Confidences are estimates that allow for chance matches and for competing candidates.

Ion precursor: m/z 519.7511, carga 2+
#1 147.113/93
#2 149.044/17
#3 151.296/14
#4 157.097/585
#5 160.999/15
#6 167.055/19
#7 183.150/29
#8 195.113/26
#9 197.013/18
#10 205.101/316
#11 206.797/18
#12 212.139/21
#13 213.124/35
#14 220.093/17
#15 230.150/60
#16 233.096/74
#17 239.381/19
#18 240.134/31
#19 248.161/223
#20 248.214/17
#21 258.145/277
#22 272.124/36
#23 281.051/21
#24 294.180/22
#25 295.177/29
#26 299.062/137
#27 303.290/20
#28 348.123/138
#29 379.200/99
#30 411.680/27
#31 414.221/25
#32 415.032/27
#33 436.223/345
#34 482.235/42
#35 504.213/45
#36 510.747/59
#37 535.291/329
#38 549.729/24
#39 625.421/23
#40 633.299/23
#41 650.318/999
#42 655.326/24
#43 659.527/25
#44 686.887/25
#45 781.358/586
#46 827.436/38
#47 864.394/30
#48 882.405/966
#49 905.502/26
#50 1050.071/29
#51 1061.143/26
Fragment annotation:
mz,ion
147.113,y1+
248.161,y2+
379.200,y3+
436.223,y4+
535.291,y5+
650.318,y6+
781.358,y7+
882.405,y8+
157.097,b2+
258.145,b3+
504.213,b5+
864.394,y8-H2O+
482.235,y9-H2O++
240.134,b3-H2O+
230.150,a3+
510.747,prec-H2O++
205.101,int TM-CO
233.096,int TM
272.124,int DVG
348.123,int TMD
Hits:
1. GVTMDVGMTK | confident
Formula: C42H75N11O15S2
Share of listed intensity explained: 86%
Bond coverage: 8 of 9
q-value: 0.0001
Taxon: Mus musculus
Observed mass: 1037.488 Da

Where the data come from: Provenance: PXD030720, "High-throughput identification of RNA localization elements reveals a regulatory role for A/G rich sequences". Material from Mus musculus was analysed. Sample conditions: material: RNA pull-down eluate from differentiated neuronal cell lysate; extract: desthiobiotinylated RNA affinity purification. Proteolytic enzyme: trypsin. Tandem mass spectra were obtained on Q Exactive HF. Fragment m/z values are singly charged equivalents where a charge could be assigned, and as recorded otherwise.